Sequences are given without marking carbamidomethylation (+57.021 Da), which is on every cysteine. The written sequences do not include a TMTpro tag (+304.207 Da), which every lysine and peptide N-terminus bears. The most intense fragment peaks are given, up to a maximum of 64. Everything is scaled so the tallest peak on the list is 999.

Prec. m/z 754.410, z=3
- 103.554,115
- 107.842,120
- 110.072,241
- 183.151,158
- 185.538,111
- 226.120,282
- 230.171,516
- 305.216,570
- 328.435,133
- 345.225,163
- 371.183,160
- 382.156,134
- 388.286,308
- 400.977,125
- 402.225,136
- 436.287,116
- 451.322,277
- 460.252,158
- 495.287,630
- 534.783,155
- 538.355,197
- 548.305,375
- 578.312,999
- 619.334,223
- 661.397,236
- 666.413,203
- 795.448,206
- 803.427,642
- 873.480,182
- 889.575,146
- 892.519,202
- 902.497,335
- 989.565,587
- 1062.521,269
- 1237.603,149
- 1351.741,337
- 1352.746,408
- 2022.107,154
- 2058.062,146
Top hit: DSAPQVCPIPPEQSK
Match confidence: 99%
Modifications: only the fixed ones
Theoretical neutral mass: 2260.2019 Da
Share of listed intensity explained: 51%
Bond coverage: 10 of 14
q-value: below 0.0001
Species: Mus musculus
Neutral mass: 2260.208 Da
Residues the ladder does not order: D1-A3, P4-Q5, P8-I9
Peak labels:
226.120 → internal-PQ
305.216 → tag ion
451.322 → y1+
495.287 → y6++
538.355 → y2+
578.312 → b3+
666.413 → y3+
795.448 → y4+
803.427 → b5+
892.519 → y5+
902.497 → b6+
989.565 → y6+
1062.521 → b7+

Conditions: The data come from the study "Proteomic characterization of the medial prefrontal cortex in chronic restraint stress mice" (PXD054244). This one is from Mus musculus. Experimental condition: material: medial prefrontal cortex. Proteins were cut into peptides with trypsin. Data acquired on Orbitrap Fusion Lumos.